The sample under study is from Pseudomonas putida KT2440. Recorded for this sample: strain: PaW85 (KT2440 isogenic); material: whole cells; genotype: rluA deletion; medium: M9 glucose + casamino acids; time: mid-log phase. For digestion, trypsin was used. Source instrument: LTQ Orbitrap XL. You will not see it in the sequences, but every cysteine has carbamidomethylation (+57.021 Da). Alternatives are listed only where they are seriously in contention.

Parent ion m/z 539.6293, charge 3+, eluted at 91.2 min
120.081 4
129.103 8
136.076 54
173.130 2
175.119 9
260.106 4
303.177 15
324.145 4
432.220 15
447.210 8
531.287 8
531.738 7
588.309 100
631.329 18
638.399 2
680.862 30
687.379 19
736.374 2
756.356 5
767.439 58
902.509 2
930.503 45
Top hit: IIRPSAEYVGVEQR
Confidence in the match: almost certain, 99%
Could also be: -
PTMs: none
Elemental formula: C71H117N21O22
Error: -1.3 ppm
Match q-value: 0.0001
Protein match: Citrate synthase (prpC, Q88KF5)
Protein positions: 354-367
Organism: Pseudomonas putida
Precursor neutral mass: 1615.866 Da
Fragment assignments: y1 at 175.119, y2 at 303.177, y3 at 432.220, y4 at 531.287, y5 at 588.309, y6 at 687.379, b6 at 638.399, b7 at 767.439, b8 at 930.503, a8 at 902.509, immonium Y at 136.076